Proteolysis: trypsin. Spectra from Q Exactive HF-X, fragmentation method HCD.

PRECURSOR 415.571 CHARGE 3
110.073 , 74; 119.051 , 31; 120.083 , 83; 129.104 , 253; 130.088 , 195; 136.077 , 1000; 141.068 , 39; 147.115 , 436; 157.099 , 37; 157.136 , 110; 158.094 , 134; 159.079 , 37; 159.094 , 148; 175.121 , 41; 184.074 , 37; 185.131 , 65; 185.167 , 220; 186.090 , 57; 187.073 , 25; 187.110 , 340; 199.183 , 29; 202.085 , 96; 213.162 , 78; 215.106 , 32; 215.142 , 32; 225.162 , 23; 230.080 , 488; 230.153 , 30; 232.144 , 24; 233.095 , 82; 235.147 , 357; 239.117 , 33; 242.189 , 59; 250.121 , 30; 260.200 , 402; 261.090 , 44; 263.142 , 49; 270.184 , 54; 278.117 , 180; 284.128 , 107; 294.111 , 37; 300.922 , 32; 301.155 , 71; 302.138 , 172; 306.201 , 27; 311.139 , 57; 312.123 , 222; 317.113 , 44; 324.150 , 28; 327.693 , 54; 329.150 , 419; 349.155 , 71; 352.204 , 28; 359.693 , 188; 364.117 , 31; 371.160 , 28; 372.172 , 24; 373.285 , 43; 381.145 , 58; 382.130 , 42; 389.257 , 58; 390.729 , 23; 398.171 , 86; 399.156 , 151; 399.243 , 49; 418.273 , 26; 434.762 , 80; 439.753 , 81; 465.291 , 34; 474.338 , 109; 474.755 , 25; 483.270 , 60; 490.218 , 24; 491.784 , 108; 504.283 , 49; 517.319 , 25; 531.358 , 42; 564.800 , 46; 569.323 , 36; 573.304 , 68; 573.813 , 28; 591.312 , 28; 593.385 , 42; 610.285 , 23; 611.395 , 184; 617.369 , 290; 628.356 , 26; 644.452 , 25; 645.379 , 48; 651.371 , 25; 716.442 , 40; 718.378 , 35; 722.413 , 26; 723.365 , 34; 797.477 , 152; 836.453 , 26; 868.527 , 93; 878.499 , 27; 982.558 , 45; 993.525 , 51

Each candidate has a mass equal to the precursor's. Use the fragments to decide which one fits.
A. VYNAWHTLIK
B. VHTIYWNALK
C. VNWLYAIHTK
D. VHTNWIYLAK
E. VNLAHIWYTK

Choice A (VYNAWHTLIK). Match counts for b and y ions: 12 for A, 3 for B, 2 for C, 2 for D and 2 for E.

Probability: 99%
Peak labels: y1 (147.115), y2 (260.200), y3 (373.285), y4 (474.338), y5 (611.395), y5^2+ (306.201), y6 (797.477), y6^2+ (399.243), y7^2+ (434.762), y8 (982.558), y8^2+ (491.784), b2 (263.142), y1-H2O (129.104), y1-NH3 (130.088), y2-H2O (242.189), y5-H2O (593.385), y6-NH3^2+ (390.729), y8-NH3^2+ (483.270), y9-NH3^2+ (564.800), a2 (235.147), YNA internal (349.155), HTL internal (352.204), NAW internal (372.172), HTLI internal (465.291), imm H (110.073), imm Y (136.077), imm W (159.094)